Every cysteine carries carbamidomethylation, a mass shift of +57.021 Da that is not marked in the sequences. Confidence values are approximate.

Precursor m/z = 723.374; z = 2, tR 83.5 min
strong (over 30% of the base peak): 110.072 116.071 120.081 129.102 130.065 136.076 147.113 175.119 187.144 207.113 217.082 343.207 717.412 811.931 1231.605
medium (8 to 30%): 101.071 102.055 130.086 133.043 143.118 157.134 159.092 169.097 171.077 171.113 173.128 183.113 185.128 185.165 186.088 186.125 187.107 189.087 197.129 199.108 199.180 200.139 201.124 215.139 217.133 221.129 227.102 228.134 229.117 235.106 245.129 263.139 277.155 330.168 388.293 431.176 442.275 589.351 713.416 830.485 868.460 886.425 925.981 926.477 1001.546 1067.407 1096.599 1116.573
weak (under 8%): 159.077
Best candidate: TLDDGNLQFVPAR
Certainty: 99%
Modifications: none
Chemical formula: C63H100N18O21
Theoretical neutral mass: 1444.7310 Da
Matched intensity: 30%
Bond coverage: 9 of 12
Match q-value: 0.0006
Measured neutral mass: 1444.733 Da
Order not fixed by the main ion series: T1-L2, G5-N6, P11-A12
Fragment annotation:
175.12,y1
343.21,y3
442.28,y4
589.35,y5
717.41,y6
830.49,y7
1001.55,y9
1116.57,y10
1231.61,y11
215.14,b2
330.17,b3
197.13,b2-18
187.14,a2
101.07,imm. Q
120.08,imm. F

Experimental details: The peptides result from digestion with trypsin.